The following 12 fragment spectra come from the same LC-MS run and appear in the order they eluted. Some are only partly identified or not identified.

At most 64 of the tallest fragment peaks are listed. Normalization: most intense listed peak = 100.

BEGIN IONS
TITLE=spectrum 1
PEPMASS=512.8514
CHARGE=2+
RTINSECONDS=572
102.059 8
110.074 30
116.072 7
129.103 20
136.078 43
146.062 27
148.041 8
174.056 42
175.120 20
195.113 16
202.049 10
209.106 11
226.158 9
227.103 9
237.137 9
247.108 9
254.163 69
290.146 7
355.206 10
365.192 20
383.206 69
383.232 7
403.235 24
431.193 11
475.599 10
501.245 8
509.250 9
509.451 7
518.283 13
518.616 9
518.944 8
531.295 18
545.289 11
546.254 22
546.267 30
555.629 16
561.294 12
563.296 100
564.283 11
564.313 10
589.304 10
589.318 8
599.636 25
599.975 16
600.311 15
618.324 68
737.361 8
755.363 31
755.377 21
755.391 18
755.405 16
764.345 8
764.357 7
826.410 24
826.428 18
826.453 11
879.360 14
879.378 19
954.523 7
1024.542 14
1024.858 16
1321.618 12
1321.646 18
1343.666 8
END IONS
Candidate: unknown

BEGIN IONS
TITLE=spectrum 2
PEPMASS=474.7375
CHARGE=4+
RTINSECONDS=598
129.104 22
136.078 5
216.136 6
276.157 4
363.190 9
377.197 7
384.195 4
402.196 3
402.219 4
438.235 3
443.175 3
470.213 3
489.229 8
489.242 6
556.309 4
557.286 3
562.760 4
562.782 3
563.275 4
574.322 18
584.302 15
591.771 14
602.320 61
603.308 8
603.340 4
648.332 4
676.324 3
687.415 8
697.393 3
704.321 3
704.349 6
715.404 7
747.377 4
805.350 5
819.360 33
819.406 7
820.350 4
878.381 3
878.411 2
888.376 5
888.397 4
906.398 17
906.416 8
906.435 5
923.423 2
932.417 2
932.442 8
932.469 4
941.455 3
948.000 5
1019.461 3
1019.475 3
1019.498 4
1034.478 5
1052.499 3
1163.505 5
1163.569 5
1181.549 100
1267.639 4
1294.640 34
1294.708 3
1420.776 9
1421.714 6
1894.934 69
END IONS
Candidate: SGKESLIGYRPTEDSKE, confident, 99%
Interpreted peaks:
  1181.549 y10+
  602.320 b6+
  1294.640 y11+
  574.322 a6+
  584.302 b6-H2O+
  363.190 y3+
  489.229 b5+
  687.415 a7+
  377.197 int. GYR
  715.404 b7+
  216.136 int. SK
  704.349 y12++
  136.078 Imm-Y
  1163.505 y10-H2O+
  805.350 y7+
  276.157 y2+
  384.195 b4-H2O+
  562.760 y9++
  443.175 int. PTED
  697.393 b7-H2O+
  402.196 b4+

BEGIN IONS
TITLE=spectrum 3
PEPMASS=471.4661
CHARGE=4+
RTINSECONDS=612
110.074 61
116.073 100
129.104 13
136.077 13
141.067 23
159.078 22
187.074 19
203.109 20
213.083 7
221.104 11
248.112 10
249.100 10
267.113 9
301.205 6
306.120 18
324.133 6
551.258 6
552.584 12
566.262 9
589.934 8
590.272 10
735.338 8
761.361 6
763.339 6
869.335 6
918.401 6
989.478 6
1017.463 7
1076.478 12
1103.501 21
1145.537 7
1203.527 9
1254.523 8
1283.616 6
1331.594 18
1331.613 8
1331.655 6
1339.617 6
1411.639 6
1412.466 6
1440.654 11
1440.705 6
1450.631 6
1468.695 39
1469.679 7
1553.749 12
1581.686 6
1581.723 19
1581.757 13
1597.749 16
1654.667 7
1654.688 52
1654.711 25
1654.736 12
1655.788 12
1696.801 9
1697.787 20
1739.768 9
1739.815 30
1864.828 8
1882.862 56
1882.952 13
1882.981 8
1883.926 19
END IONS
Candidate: GEEQRYTCHVQHEGLP, confident, 98%
Interpreted peaks:
  116.073 y1+
  110.074 Imm-H
  1882.862 p+
  1468.695 b12+
  1654.711 b14+
  159.078 a2+
  1103.501 y10-NH3+
  187.074 b2+
  1331.594 b11+
  306.120 int. HEG-H2O
  1597.749 b13+
  136.077 Imm-Y
  1440.654 a12+
  590.272 b15+++ isotope
  1696.801 y14+
  1203.527 b10+
  566.262 y14+++
  589.934 b15+++
  735.338 a6+
  1469.679 b12+ isotope
  324.133 int. HEG
  1450.631 b12-H2O+
  1283.616 y11+
  763.339 b6+

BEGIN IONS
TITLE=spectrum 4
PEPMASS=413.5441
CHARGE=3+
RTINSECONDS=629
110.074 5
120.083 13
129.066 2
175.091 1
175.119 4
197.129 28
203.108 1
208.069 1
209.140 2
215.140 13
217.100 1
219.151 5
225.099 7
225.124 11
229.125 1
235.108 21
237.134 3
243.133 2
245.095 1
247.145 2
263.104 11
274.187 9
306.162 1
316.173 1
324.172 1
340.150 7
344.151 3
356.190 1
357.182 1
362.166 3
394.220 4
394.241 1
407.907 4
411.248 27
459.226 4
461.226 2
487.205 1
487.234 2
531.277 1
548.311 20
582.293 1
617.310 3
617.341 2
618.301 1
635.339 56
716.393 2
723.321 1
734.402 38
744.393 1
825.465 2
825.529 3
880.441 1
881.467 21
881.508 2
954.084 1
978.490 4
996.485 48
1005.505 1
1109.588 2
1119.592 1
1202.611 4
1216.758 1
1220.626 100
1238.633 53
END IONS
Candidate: ELDFVSHHVR, confident, 99%
Interpreted peaks:
  635.339 y5+
  1238.633 p+
  996.485 y8+
  734.402 y6+
  411.248 y3+
  235.108 int. DF-CO
  881.467 y7+
  548.311 y4+
  120.083 Imm-F
  215.140 a2+
  263.104 int. DF
  225.124 b2-H2O+
  274.187 y2+
  340.150 b3-H2O+
  225.099 int. SH
  110.074 Imm-H
  219.151 int. FV-CO
  175.119 y1+
  978.490 y8-H2O+
  394.220 y3-NH3+
  362.166 int. DFV
  237.134 int. HV
  209.140 int. HV-CO
  716.393 y6-H2O+
  247.145 int. FV
  1109.588 y9+
  617.341 y5-H2O+
  461.226 int. VSHH
  243.133 b2+
  618.301 y5-NH3+
  531.277 y4-NH3+
  324.172 int. VSH

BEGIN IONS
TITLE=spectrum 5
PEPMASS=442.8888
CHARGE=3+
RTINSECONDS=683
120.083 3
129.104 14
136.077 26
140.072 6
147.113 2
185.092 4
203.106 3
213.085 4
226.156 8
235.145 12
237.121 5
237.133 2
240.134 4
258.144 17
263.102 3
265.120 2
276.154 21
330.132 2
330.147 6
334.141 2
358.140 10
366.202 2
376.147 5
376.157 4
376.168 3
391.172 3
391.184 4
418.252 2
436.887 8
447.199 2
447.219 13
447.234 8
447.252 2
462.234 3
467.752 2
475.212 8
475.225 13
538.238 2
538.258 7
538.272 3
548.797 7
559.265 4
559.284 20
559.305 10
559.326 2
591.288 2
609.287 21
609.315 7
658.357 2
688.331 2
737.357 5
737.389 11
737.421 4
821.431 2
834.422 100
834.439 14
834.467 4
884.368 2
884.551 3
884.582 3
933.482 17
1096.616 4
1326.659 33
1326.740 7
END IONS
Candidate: ETYVPKAFDEK, confident, 99%
Interpreted peaks:
  1326.659 p+
  136.077 Imm-Y
  609.287 y5+
  276.154 y2+
  559.284 int. PKAFD
  258.144 y2-H2O+
  933.482 y8+
  129.104 y1-H2O+
  834.439 y7+
  475.225 b4-H2O+
  737.389 y6+
  436.887 p-H2O+++
  548.797 y9++
  538.258 y4+
  376.147 b3-H2O+
  213.085 b2-H2O+
  391.184 y3+
  120.083 Imm-F
  203.106 a2+
  462.234 int. KAFD
  688.331 int. PKAFDE
  147.113 y1+
  334.141 int. AFD
  591.288 y5-H2O+

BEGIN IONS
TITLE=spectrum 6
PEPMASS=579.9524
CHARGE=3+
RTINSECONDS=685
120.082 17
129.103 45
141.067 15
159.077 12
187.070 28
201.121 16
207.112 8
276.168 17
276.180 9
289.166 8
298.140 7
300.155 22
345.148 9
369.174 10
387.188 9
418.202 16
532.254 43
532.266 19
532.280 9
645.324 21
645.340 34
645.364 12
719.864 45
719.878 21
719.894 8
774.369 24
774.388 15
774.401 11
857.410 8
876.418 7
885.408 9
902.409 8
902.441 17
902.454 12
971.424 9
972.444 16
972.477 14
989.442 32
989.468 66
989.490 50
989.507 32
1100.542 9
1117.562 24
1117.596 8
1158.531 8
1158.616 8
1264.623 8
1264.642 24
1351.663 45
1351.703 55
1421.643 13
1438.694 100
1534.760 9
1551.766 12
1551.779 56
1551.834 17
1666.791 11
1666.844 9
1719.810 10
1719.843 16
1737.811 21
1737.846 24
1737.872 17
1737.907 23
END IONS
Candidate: ADLSSFKSQELNERN, confident, 99%
Interpreted peaks:
  1438.694 y12+
  989.468 y8+
  1551.779 y13+
  719.864 y12++
  1351.663 y11+
  532.254 y4+
  187.070 b2+
  774.369 y6+
  1737.846 p+
  1117.562 y9+
  300.155 b3+
  645.324 y5+
  902.441 y7+
  120.082 Imm-F
  276.168 int. FK
  972.444 y8-NH3+
  418.202 y3+
  201.121 int. LS
  1421.643 y12-NH3+
  159.077 a2+
  1666.791 y14+
  369.174 b4-H2O+
  1100.542 y9-NH3+
  387.188 b4+
  885.408 y7-NH3+
  971.424 y8-H2O+
  1534.760 y13-NH3+
  1264.623 y10+
  289.166 y2+

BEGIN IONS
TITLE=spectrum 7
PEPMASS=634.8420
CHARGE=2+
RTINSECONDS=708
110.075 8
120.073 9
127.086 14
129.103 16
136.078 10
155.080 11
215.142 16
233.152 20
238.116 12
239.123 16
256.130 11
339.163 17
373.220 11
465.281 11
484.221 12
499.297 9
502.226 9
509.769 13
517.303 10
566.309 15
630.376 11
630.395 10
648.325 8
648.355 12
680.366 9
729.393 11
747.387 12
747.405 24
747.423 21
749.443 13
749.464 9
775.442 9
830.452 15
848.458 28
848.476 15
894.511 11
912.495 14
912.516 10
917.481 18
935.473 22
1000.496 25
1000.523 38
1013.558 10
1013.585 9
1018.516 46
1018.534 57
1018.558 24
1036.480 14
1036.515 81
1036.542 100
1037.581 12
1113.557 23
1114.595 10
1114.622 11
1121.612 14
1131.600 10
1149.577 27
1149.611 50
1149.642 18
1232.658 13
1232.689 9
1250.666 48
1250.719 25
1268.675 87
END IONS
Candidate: GPTTYKVTSTLT, confident, 99%
Interpreted peaks:
  1036.542 b10+
  1268.675 p+
  1149.611 b11+
  1018.516 b10-H2O+
  848.458 b8+
  747.405 b7+
  935.473 b9+
  233.152 y2+
  917.481 b9-H2O+
  339.163 b4-H2O+
  215.142 y2-H2O+
  566.309 b11-H2O++
  830.452 b8-H2O+
  912.495 y8+
  1121.612 a11+
  127.086 a2+
  749.443 y7+
  509.769 b10-H2O++
  238.116 b3-H2O+
  894.511 y8-H2O+
  729.393 b7-H2O+
  155.080 b2+
  256.130 b3+
  1013.558 y9+
  136.078 Imm-Y
  1114.595 y10+
  1131.600 b11-H2O+
  502.226 b5-H2O+
  648.325 b6+

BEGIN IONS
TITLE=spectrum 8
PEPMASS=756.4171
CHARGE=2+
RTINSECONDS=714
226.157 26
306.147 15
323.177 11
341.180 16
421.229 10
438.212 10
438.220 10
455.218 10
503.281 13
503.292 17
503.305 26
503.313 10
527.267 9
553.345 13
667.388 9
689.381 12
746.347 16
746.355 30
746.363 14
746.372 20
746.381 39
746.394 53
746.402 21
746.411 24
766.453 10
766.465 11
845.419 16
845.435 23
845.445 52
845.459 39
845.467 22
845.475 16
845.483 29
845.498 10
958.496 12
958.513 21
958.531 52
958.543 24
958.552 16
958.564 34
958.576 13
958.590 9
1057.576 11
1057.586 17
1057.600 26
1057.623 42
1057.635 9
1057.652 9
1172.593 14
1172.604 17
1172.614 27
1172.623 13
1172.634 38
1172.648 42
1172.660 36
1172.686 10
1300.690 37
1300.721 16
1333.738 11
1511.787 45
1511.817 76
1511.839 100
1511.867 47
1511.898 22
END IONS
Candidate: NPKDVLVGADSVRAA, confident, 99%
Interpreted peaks:
  1511.817 p+
  958.531 y10+
  845.445 y9+
  746.381 y8+
  1057.600 y11+
  503.292 y5+
  1300.721 y13+
  1172.623 y12+
  1333.738 b13-H2O+
  323.177 b3-NH3+
  455.218 b4+
  766.453 b7+
  667.388 b6+

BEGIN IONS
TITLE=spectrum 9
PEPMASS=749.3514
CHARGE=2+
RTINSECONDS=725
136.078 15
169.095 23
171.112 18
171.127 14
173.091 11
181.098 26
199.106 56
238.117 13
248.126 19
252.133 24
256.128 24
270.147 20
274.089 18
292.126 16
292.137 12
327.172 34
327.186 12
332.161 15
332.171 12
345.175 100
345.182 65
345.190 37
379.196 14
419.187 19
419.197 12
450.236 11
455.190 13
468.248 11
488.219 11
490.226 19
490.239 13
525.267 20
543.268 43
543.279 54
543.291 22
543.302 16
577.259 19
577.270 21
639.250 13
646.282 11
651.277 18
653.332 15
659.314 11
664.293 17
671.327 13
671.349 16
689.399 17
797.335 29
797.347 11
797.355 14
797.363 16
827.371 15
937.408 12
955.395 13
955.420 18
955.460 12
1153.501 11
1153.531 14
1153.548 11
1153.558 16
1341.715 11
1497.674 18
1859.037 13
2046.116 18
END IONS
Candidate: ASPAYSSYQPTPTAG, confident, 99%
Interpreted peaks:
  345.175 y4+
  543.279 y6+
  327.172 b4+
  256.128 b3+
  252.133 int. PTA-H2O
  270.147 int. PTA
  525.267 y6-H2O+
  577.259 b6+
  248.126 y3+
  490.226 b5+
  955.420 b9+
  1497.674 p+
  664.293 b7+
  653.332 y7-H2O+
  136.078 Imm-Y
  332.161 int. PAY
  827.371 b8+
  1153.531 b11+
  238.117 b3-H2O+
  671.327 y7+
  419.197 int. SPAY
  937.408 b9-H2O+
  468.248 int. PTPTA
  646.282 b7-H2O+

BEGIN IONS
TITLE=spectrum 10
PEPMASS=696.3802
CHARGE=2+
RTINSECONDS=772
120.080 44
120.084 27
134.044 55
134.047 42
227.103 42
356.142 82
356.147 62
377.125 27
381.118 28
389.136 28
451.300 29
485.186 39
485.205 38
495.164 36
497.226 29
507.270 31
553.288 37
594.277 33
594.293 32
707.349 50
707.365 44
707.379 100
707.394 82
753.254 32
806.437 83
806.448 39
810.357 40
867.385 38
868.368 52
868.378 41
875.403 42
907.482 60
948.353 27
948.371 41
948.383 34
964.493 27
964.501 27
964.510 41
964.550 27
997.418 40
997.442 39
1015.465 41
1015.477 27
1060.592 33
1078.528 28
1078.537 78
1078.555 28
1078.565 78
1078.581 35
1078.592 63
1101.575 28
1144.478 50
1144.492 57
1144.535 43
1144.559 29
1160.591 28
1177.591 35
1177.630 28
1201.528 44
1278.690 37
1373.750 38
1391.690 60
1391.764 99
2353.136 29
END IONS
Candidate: ITVNGTVLSSSGTR, probable, 90%
Interpreted peaks:
  1391.764 p+
  806.437 y8+
  907.482 y9+
  707.365 y7+
  964.510 y10+
  1278.690 y13+
  594.277 y6+
  507.270 y5+
  1177.630 y12+
  1160.591 y12-NH3+
  1078.555 y11+

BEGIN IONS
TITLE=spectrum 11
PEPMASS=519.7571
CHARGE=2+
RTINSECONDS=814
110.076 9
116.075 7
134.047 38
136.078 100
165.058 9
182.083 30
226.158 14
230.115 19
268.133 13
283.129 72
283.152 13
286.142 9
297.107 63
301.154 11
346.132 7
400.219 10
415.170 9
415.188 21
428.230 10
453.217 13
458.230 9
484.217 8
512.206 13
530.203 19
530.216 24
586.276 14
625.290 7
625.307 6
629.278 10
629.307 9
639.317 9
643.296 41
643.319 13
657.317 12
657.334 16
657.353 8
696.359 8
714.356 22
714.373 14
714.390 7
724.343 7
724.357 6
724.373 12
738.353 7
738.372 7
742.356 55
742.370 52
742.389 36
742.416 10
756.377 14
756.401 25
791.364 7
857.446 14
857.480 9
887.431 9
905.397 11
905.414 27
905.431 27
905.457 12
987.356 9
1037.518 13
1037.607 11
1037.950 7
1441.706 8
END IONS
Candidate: TQAVADAVTY, probable, 95%
Interpreted peaks:
  136.078 Imm-Y
  283.129 y2+
  182.083 y1+
  230.115 b2+
  586.276 b6+
  857.446 b9+
  756.377 b8+
  453.217 y4+
  657.317 b7+
  301.154 b3+
  400.219 b4+
  286.142 int. VAD
  639.317 y6+
  791.364 y8-H2O+
  738.372 y7+

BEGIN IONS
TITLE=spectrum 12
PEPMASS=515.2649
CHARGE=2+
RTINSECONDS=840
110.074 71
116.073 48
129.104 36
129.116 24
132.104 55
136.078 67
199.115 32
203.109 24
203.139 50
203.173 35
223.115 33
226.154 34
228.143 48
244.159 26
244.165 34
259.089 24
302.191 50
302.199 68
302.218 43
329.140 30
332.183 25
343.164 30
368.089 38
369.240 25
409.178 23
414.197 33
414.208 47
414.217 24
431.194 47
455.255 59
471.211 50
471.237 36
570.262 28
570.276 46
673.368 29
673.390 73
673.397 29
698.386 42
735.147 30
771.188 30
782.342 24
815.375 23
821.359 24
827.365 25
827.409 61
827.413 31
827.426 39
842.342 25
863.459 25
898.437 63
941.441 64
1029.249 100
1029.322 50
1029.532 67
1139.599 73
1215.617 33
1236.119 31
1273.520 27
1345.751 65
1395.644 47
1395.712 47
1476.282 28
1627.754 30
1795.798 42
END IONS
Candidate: NILENNEAL, likely, 65%; else VQNEVQEAL, unlikely, 10%
The fragments do not clearly separate these candidates.
Interpreted peaks under the best match:
  1029.532 p+
  898.437 b8+
  827.409 b7+
  132.104 y1+
  203.139 y2+
  228.143 b2+
  332.183 y3+

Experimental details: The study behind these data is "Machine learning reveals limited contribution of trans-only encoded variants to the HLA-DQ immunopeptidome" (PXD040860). The sample was prepared from Homo sapiens. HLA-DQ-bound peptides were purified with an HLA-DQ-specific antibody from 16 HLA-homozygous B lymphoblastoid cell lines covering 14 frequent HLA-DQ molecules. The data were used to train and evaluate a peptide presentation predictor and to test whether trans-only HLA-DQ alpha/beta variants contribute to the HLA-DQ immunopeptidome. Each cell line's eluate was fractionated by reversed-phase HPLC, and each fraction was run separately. Recorded for this sample: run type: fraction series; strain: IHW09072; material: HLA-homozygous B lymphoblastoid cells; medium: RPMI with 15% fetal bovine serum and sodium pyruvate; extract: HLA-DQ-bound peptides (SPVL3 antibody affinity eluate); fraction: RP-HPLC fraction 18. There was no protease digestion in this experiment. Mass spectrometer used: TripleTOF 5600.